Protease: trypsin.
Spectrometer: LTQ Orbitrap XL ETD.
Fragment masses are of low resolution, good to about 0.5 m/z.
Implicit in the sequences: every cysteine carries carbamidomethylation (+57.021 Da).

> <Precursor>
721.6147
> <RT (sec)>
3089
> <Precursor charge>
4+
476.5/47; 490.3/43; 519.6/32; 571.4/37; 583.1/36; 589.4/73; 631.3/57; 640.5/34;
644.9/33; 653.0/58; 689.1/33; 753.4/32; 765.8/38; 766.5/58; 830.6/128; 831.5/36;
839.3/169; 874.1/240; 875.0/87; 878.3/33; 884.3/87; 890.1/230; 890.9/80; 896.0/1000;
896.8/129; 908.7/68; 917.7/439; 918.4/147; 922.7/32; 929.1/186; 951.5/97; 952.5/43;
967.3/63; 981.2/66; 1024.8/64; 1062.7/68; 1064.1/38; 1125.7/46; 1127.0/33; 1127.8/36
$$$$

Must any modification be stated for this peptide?
None to report.

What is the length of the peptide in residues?
Residues: 26.

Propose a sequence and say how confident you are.
1) VVGLHQTTDVSSEIIHDEYEAIDGKK (very strong)

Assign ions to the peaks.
{"y6": 631.3, "y13(2+)": 765.8, "y14(2+)": 830.6, "y15(2+)": 874.1, "y16(2+)": 917.7, "y20(2+)": 1125.7, "y22(3+)": 839.3, "y24(3+)": 896.0, "y25(3+)": 929.1, "b9": 951.5, "b18(2+)": 981.2, "b19(2+)": 1062.7, "b9 iso1": 952.5}